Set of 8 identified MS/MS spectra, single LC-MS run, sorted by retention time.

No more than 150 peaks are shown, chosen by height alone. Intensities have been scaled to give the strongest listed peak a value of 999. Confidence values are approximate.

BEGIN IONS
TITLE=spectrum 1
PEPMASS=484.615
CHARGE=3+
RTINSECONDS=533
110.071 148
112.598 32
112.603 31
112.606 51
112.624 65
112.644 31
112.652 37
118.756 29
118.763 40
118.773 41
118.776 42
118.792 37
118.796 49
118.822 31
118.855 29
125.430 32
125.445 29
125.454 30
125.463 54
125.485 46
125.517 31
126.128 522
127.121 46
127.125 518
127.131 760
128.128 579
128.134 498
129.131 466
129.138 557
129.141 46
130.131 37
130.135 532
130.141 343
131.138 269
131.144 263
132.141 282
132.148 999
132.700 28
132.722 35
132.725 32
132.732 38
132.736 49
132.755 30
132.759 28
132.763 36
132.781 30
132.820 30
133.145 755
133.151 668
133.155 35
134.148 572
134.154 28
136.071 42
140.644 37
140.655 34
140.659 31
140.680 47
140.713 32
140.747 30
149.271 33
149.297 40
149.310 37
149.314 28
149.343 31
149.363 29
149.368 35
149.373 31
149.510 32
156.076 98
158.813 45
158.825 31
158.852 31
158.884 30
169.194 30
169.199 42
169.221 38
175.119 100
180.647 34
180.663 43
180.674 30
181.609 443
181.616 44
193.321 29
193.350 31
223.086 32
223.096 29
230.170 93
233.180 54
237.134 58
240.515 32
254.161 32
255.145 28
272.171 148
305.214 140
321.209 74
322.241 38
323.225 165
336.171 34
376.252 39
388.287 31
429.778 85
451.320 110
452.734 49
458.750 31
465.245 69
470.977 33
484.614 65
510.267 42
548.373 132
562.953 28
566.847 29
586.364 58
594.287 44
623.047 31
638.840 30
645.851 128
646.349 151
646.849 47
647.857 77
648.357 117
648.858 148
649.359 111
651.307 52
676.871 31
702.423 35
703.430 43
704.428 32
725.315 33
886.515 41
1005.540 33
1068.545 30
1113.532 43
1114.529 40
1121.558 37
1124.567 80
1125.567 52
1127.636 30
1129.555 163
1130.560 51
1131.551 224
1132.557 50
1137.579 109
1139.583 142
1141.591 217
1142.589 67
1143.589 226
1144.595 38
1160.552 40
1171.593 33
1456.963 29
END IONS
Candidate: (tmtpro)-C(cam)EGPRPK(tmtpro), probability 0.90
Intensity explained: 58%; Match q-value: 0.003; Precursor neutral mass: 1450.823 Da; Residues whose order the peaks leave open: P4-R5
Labelled peaks: 126.13 is reporter; 127.12 is reporter; 127.13 is reporter; 127.13 is reporter; 128.13 is reporter; 128.13 is reporter; 129.13 is reporter; 129.14 is reporter; 129.14 is reporter; 130.13 is reporter; 130.14 is reporter; 130.14 is reporter; 131.14 is reporter; 131.14 is reporter; 132.14 is reporter; 132.15 is reporter; 133.15 is reporter; 133.15 is reporter; 133.16 is reporter; 134.15 is reporter; 134.15 is reporter; 305.21 is tag ion; 429.78 is y5^2; 451.32 is y1; 452.73 is b5^2; 465.25 is b1; 484.61 is precursor^3; 548.37 is y2; 594.29 is b2; 651.31 is b3

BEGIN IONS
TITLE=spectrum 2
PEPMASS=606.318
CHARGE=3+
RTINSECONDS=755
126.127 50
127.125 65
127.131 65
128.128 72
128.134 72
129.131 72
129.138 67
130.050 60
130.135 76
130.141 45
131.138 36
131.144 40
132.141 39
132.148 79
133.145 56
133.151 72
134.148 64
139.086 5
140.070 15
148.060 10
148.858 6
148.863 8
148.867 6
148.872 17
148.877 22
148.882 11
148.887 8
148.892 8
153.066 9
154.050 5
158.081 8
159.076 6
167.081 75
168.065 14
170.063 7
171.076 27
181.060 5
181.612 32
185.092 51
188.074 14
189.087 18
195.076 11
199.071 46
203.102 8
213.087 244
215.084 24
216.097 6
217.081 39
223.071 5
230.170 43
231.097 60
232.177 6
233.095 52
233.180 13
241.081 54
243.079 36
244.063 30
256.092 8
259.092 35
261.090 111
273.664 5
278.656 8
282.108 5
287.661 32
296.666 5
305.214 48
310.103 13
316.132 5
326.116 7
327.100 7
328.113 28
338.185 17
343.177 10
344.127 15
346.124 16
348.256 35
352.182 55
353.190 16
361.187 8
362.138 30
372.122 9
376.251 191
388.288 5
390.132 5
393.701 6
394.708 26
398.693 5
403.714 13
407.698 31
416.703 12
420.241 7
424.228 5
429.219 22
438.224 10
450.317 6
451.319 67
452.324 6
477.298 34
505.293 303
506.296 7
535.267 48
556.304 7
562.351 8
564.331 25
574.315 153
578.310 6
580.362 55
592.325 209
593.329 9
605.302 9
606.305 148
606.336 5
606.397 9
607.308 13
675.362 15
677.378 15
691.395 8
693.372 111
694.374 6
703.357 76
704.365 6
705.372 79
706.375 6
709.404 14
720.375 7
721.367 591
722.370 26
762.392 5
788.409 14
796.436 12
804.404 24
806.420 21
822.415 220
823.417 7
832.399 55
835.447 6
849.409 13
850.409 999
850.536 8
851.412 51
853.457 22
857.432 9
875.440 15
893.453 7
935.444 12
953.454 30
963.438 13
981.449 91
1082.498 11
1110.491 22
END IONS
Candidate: (tmtpro)-DDAVTSAGSEEK(tmtpro), probability 0.90
Intensity explained: 21%; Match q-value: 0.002; Precursor neutral mass: 1815.932 Da; Residues whose order the peaks leave open: A3-V4
Labelled peaks: 126.13 is reporter; 127.13 is reporter; 127.13 is reporter; 128.13 is reporter; 128.13 is reporter; 129.13 is reporter; 129.14 is reporter; 130.14 is reporter; 130.14 is reporter; 131.14 is reporter; 131.14 is reporter; 132.14 is reporter; 132.15 is reporter; 133.15 is reporter; 133.15 is reporter; 134.15 is reporter; 305.21 is tag ion; 420.24 is b1; 451.32 is y1; 452.32 is y1 iso1; 535.27 is b2; 562.35 is y2-H2O; 578.31 is a3; 580.36 is y2; 677.38 is a4; 691.40 is y3-H2O; 705.37 is b4; 706.38 is b4 iso1; 709.40 is y3; 788.41 is b5-H2O; 796.44 is y4; 806.42 is b5; 835.45 is y5-H2O; 853.46 is y5; 875.44 is b6-H2O; 893.45 is b6

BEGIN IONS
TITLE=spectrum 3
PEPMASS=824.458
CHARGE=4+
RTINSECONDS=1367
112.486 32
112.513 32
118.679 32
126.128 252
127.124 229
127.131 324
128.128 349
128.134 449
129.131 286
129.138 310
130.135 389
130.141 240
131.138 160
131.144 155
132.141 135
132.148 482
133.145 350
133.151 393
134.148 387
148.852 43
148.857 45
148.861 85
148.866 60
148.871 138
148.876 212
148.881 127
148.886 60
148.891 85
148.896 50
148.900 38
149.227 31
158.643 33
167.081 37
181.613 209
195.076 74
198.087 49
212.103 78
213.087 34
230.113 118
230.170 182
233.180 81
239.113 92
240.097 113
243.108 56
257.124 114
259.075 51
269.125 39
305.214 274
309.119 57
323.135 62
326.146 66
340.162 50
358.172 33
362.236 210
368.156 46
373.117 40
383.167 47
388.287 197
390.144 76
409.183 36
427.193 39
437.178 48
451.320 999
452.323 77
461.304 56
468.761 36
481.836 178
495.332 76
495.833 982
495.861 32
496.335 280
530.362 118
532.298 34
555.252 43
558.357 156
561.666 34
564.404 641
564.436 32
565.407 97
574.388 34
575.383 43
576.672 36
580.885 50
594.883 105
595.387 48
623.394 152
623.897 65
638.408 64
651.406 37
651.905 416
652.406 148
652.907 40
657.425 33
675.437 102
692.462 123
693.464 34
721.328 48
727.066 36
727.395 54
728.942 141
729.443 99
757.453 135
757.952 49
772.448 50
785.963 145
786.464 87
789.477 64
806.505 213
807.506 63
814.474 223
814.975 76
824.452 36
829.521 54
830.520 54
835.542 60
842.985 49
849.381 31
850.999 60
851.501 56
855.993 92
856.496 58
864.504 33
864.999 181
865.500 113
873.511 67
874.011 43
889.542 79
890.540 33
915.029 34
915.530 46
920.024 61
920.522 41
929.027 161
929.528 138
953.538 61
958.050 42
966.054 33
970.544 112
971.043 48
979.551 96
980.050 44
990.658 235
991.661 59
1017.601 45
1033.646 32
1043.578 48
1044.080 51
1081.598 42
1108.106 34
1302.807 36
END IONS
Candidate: (tmtpro)-GPVK(tmtpro)PTGGPGGGGTQTQQQM(ox)NQLK(tmtpro), probability 0.99
Intensity explained: 76%; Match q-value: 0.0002; Precursor neutral mass: 3293.803 Da; Residues whose order the peaks leave open: P2-V3, P5-T6, P9-G10
Labelled peaks: 126.13 is reporter; 127.12 is reporter; 127.13 is reporter; 128.13 is reporter; 128.13 is reporter; 129.13 is reporter; 129.14 is reporter; 130.14 is reporter; 130.14 is reporter; 131.14 is reporter; 131.14 is reporter; 132.14 is reporter; 132.15 is reporter; 133.15 is reporter; 133.15 is reporter; 134.15 is reporter; 212.10 is int. GGP; 230.11 is int. TQ; 243.11 is int. NQ; 257.12 is int. QQ; 269.13 is int. GGPG; 305.21 is tag ion; 326.15 is int. PGGGG; 340.16 is int. QTQ-H2O; 358.17 is int. QTQ; 362.24 is b1; 390.14 is int. QM(ox)N; 427.19 is int. PGGGGT; 451.32 is y1; 452.32 is y1 iso1; 468.76 is y5-NH3^2; 495.83 is b4^2; 496.34 is b4^2 iso1; 530.36 is a3; 558.36 is b3; 564.40 is y2; 565.41 is y2 iso1; 594.88 is b6^2; 595.39 is b6^2 iso1; 623.39 is b7^2; 623.90 is b7^2 iso1; 651.91 is b8^2; 652.41 is b8^2 iso1; 652.91 is b8^2 iso2; 675.44 is y3-NH3; 692.46 is y3; 693.46 is y3 iso1; 728.94 is b10^2; 729.44 is b10^2 iso1; 757.45 is b11^2; 757.95 is b11^2 iso1; 785.96 is b12^2; 786.46 is b12^2 iso1; 789.48 is y4-NH3; 806.51 is y4; 807.51 is y4 iso1; 814.47 is b13^2; 814.98 is b13^2 iso1; 824.45 is precursor^4; 855.99 is b14-H2O^2; 856.50 is b14-H2O^2 iso1; 865.00 is b14^2; 865.50 is b14^2 iso1; 889.54 is y5-CH4SO; 890.54 is y5-CH4SO iso1; 920.02 is b15-H2O^2; 920.52 is b15-H2O^2 iso1; 929.03 is b15^2; 929.53 is b15^2 iso1; 953.54 is y5; 970.54 is b16-H2O^2; 971.04 is b16-H2O^2 iso1; 979.55 is b16^2; 980.05 is b16^2 iso1; 990.66 is b4; 991.66 is b4 iso1; 1017.60 is y6-CH4SO; 1043.58 is b17^2; 1044.08 is b17^2 iso1; 1081.60 is y6; 1302.81 is b8

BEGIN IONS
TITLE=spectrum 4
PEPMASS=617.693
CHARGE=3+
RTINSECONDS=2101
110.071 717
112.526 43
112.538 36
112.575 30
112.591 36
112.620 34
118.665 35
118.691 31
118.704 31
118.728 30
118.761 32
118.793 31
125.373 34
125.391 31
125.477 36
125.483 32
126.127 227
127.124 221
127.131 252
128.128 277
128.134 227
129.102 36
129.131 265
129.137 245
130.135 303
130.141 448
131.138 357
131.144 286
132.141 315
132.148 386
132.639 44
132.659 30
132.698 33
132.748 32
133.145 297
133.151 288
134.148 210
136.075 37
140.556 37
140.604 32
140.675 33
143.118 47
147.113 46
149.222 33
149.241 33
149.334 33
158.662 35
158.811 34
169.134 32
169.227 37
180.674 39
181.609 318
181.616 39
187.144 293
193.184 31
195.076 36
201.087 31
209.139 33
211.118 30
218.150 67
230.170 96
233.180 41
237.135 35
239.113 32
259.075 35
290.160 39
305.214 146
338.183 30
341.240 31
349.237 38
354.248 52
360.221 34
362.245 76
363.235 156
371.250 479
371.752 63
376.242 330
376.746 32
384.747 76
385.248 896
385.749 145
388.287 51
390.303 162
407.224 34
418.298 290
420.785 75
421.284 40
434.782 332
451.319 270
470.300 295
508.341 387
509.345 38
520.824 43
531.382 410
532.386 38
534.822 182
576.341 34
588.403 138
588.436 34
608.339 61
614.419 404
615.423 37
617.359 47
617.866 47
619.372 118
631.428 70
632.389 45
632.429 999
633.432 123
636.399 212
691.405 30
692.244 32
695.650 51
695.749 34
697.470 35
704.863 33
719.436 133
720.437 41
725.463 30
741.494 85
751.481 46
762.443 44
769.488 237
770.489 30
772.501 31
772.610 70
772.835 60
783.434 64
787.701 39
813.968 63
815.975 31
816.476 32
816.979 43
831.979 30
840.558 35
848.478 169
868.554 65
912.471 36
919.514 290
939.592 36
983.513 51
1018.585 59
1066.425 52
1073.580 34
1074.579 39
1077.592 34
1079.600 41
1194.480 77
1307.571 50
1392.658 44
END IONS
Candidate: (tmtpro)-ILTHVAEM(ox)QGK(tmtpro), probability 0.99
Intensity explained: 72%; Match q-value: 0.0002; Precursor neutral mass: 1850.057 Da; Residues whose order the peaks leave open: none
Labelled peaks: 110.07 is imm H; 126.13 is reporter; 127.12 is reporter; 127.13 is reporter; 128.13 is reporter; 128.13 is reporter; 129.13 is reporter; 129.14 is reporter; 130.14 is reporter; 130.14 is reporter; 131.14 is reporter; 131.14 is reporter; 132.14 is reporter; 132.15 is reporter; 133.15 is reporter; 133.15 is reporter; 134.15 is reporter; 201.09 is int. AE; 209.14 is int. HV-CO; 211.12 is int. TH-CO; 237.14 is int. HV; 239.11 is int. TH; 305.21 is tag ion; 338.18 is int. THV; 376.24 is b4-H2O^2; 376.75 is b4-H2O^2 iso1; 385.25 is b4^2; 385.75 is b4^2 iso1; 390.30 is a1; 418.30 is b1; 434.78 is b5^2; 451.32 is y1; 470.30 is b6^2; 508.34 is y2; 509.35 is y2 iso1; 531.38 is b2; 532.39 is b2 iso1; 534.82 is b7^2; 608.34 is b8^2; 614.42 is b3-H2O; 615.42 is b3-H2O iso1; 619.37 is y3-NH3; 632.43 is b3; 633.43 is b3 iso1; 636.40 is y3; 719.44 is y4-CH4SO; 720.44 is y4-CH4SO iso1; 741.49 is a4; 751.48 is b4-H2O; 769.49 is b4; 770.49 is b4 iso1; 783.43 is y4; 840.56 is a5; 848.48 is y5-CH4SO; 868.55 is b5; 912.47 is y5; 919.51 is y6-CH4SO; 939.59 is b6; 983.51 is y6; 1018.59 is y7-CH4SO

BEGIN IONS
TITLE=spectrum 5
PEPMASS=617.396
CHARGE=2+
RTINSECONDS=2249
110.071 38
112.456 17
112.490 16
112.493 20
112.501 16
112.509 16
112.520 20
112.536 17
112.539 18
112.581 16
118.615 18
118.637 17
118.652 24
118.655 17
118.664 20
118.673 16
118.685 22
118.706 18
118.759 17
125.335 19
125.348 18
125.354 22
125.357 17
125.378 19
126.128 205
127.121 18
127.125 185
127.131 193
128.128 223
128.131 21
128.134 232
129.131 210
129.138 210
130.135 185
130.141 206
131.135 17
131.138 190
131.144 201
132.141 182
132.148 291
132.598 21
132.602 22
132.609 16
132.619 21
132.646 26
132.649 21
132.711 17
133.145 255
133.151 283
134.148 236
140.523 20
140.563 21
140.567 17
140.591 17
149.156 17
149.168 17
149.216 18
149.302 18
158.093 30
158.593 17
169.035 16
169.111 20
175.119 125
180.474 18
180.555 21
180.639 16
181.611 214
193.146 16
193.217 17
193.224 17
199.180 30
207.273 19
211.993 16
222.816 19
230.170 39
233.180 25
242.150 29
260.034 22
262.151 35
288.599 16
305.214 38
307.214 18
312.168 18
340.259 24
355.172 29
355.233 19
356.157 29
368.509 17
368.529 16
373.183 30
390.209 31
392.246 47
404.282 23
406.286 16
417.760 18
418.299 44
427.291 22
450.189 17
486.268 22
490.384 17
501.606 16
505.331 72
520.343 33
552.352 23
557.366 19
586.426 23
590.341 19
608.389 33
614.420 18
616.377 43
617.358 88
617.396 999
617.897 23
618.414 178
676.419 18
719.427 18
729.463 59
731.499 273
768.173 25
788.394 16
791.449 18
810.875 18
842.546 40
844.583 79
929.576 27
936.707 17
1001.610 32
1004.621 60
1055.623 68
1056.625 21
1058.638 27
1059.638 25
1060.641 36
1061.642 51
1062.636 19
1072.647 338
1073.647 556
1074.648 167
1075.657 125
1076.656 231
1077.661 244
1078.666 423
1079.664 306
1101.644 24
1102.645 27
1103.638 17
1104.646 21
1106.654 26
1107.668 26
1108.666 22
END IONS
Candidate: (tmtpro)-SLLLIQSR, probability 0.99
Intensity explained: 51%; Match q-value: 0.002; Precursor neutral mass: 1232.777 Da; Residues whose order the peaks leave open: none
Labelled peaks: 126.13 is reporter; 127.12 is reporter; 127.13 is reporter; 127.13 is reporter; 128.13 is reporter; 128.13 is reporter; 128.13 is reporter; 129.13 is reporter; 129.14 is reporter; 130.14 is reporter; 130.14 is reporter; 131.14 is reporter; 131.14 is reporter; 131.14 is reporter; 132.14 is reporter; 132.15 is reporter; 133.15 is reporter; 133.15 is reporter; 134.15 is reporter; 158.09 is y1-NH3; 175.12 is y1; 262.15 is y2; 305.21 is tag ion; 373.18 is y3-NH3; 390.21 is y3; 392.25 is b1; 486.27 is y4-NH3; 505.33 is b2; 608.39 is precursor-H2O^2; 617.40 is precursor^2; 617.90 is precursor^2 iso1; 729.46 is y6; 731.50 is b4; 842.55 is y7; 844.58 is b5

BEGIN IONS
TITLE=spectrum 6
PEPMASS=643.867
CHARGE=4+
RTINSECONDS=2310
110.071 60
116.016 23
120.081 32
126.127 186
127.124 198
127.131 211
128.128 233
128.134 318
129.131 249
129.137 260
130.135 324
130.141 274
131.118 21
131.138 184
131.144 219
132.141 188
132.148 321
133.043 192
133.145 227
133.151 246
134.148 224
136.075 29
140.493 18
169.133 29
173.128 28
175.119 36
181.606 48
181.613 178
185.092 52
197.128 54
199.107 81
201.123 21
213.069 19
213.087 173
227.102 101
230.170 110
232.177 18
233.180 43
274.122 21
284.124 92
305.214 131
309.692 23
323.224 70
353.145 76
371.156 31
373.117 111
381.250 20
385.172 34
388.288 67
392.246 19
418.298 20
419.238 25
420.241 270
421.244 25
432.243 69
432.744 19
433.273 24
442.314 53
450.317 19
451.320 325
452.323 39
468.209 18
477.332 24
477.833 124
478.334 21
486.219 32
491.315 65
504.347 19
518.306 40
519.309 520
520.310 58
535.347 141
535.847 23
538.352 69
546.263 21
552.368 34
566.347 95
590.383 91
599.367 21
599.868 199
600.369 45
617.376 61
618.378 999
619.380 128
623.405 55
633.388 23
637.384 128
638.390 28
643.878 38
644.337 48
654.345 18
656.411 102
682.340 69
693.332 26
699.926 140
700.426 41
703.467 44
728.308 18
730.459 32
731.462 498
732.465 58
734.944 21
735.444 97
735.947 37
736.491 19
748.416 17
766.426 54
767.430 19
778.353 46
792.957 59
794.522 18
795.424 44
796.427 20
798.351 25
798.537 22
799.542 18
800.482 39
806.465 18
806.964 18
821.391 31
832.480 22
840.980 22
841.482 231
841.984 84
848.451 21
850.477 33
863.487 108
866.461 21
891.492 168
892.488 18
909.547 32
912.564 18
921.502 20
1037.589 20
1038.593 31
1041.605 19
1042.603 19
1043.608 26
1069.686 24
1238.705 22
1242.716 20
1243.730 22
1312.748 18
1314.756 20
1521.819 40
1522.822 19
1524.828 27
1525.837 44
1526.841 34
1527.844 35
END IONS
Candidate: (tmtpro)-DVVIC(cam)PDASLEDAK(tmtpro)K(tmtpro), probability 0.99
Intensity explained: 74%; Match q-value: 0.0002; Precursor neutral mass: 2571.439 Da; Residues whose order the peaks leave open: none
Labelled peaks: 126.13 is reporter; 127.12 is reporter; 127.13 is reporter; 128.13 is reporter; 128.13 is reporter; 129.13 is reporter; 129.14 is reporter; 130.14 is reporter; 130.14 is reporter; 131.14 is reporter; 131.14 is reporter; 132.14 is reporter; 132.15 is reporter; 133.04 is imm C(cam); 133.15 is reporter; 133.15 is reporter; 134.15 is reporter; 173.13 is int. SL-CO; 185.09 is int. PD-CO; 201.12 is int. SL; 213.09 is int. PD; 274.12 is int. IC(cam); 284.12 is int. PDA; 305.21 is tag ion; 371.16 is int. PDAS; 373.12 is int. C(cam)PD; 392.25 is a1; 420.24 is b1; 421.24 is b1 iso1; 442.31 is y2^2; 451.32 is y1; 452.32 is y1 iso1; 477.83 is y3^2; 478.33 is y3^2 iso1; 491.32 is a2; 504.35 is int. AK(tmtpro); 519.31 is b2; 520.31 is b2 iso1; 535.35 is y4^2; 535.85 is y4^2 iso1; 590.38 is a3; 599.87 is y5^2; 600.37 is y5^2 iso1; 618.38 is b3; 619.38 is b3 iso1; 656.41 is y6^2; 699.93 is y7^2; 700.43 is y7^2 iso1; 703.47 is a4; 731.46 is b4; 732.47 is b4 iso1; 735.44 is y8^2; 735.95 is y8^2 iso1; 748.42 is int. EDAK(tmtpro); 792.96 is y9^2; 832.48 is y10-H2O^2; 841.48 is y10^2; 841.98 is y10^2 iso1; 891.49 is b5; 892.49 is b5 iso1; 921.50 is y11^2; 1069.69 is y4

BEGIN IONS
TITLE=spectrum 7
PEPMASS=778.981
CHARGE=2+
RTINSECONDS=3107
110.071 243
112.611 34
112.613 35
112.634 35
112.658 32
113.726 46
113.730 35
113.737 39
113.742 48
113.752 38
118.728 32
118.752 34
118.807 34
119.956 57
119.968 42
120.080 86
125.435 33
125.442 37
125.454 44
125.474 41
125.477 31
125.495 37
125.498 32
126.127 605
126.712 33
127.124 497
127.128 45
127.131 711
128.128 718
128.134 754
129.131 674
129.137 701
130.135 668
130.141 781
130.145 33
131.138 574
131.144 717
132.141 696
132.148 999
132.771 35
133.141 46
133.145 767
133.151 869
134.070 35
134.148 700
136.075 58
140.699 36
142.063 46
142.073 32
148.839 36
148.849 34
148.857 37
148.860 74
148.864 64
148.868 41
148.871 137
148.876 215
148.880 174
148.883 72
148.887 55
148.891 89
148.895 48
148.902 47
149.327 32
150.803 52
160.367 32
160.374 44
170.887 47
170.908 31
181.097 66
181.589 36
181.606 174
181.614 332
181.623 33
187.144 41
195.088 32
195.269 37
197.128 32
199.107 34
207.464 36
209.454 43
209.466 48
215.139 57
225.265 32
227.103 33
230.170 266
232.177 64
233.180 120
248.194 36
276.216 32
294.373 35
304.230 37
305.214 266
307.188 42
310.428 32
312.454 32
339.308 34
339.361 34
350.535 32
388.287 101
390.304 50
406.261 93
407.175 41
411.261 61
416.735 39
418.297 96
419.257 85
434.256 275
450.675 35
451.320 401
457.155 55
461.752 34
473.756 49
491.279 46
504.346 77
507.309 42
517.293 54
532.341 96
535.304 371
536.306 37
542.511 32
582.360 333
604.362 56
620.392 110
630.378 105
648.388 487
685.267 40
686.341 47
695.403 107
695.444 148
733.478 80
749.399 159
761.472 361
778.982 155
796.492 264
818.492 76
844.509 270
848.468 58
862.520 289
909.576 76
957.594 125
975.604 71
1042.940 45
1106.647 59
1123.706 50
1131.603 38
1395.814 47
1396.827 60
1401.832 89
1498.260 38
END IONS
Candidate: (tmtpro)-ETLITIMK(tmtpro), probability 0.99
Intensity explained: 72%; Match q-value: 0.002; Precursor neutral mass: 1555.947 Da; Residues whose order the peaks leave open: none
Labelled peaks: 126.13 is reporter; 127.12 is reporter; 127.13 is reporter; 127.13 is reporter; 128.13 is reporter; 128.13 is reporter; 129.13 is reporter; 129.14 is reporter; 130.14 is reporter; 130.14 is reporter; 130.15 is reporter; 131.14 is reporter; 131.14 is reporter; 132.14 is reporter; 132.15 is reporter; 133.14 is reporter; 133.15 is reporter; 133.15 is reporter; 134.15 is reporter; 187.14 is int. TL-CO; 197.13 is int. TL-H2O; 215.14 is int. TL; 305.21 is tag ion; 406.26 is a1; 434.26 is b1; 451.32 is y1; 507.31 is a2; 517.29 is b2-H2O; 535.30 is b2; 536.31 is b2 iso1; 582.36 is y2; 620.39 is a3; 630.38 is b3-H2O; 648.39 is b3; 695.44 is y3; 733.48 is a4; 761.47 is b4; 778.98 is precursor^2; 796.49 is y4; 844.51 is b5-H2O; 862.52 is b5; 909.58 is y5; 957.59 is b6-H2O; 975.60 is b6; 1106.65 is b7; 1123.71 is y7

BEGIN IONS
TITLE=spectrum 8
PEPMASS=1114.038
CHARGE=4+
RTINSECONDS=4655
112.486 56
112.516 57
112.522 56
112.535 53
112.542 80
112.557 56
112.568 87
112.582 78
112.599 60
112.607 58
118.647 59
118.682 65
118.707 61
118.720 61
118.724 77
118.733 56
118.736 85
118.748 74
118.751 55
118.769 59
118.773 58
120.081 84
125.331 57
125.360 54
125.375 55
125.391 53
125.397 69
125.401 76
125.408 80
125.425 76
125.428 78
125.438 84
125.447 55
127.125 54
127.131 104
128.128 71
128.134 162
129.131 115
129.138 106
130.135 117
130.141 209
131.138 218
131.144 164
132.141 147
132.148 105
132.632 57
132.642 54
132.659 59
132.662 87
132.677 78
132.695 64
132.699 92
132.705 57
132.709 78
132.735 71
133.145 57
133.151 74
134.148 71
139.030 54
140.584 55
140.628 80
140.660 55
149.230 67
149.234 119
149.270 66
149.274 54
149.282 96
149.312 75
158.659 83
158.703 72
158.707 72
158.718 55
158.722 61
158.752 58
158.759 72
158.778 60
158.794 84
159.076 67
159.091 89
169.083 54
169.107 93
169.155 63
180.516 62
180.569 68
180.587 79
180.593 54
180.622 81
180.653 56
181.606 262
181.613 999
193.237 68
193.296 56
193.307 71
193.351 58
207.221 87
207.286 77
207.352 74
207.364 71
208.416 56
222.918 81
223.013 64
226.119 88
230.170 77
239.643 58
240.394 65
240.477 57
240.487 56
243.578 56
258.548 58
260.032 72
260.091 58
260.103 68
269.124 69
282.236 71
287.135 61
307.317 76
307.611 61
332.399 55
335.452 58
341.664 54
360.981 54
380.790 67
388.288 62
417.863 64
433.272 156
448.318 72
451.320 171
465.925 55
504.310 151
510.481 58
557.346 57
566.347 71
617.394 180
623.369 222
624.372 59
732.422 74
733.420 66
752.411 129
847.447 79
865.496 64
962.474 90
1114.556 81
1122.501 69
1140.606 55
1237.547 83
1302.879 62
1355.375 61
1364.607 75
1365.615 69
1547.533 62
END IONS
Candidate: (tmtpro)-QAIDDDC(cam)NQTGQMTAGFLDWPQGTFASQVTLEGDK(tmtpro), probability 0.90
Intensity explained: 29%; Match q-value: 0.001; Precursor neutral mass: 4452.123 Da; Residues whose order the peaks leave open: N8-Q9, T10-T30
Labelled peaks: 120.08 is imm F; 127.13 is reporter; 127.13 is reporter; 128.13 is reporter; 128.13 is reporter; 129.13 is reporter; 129.14 is reporter; 130.14 is reporter; 130.14 is reporter; 131.14 is reporter; 131.14 is reporter; 132.14 is reporter; 132.15 is reporter; 133.15 is reporter; 133.15 is reporter; 134.15 is reporter; 159.09 is imm W; 433.27 is b1; 451.32 is y1; 504.31 is b2; 566.35 is y2; 617.39 is b3; 623.37 is y3; 624.37 is y3 iso1; 732.42 is b4; 733.42 is b4 iso1; 752.41 is y4; 847.45 is b5; 865.50 is y5; 962.47 is b6; 1122.50 is b7; 1364.61 is b9; 1365.62 is b9 iso1

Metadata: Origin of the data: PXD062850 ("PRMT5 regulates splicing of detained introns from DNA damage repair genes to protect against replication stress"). Organism: Homo sapiens. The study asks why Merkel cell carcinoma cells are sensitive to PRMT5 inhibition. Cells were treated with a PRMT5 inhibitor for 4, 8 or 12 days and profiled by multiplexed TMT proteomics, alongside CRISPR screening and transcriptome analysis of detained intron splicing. Recorded for this sample: material: Merkel cell carcinoma cells. Enzyme: trypsin. The fragmentation method was HCD, and the measurements were made on Orbitrap Eclipse.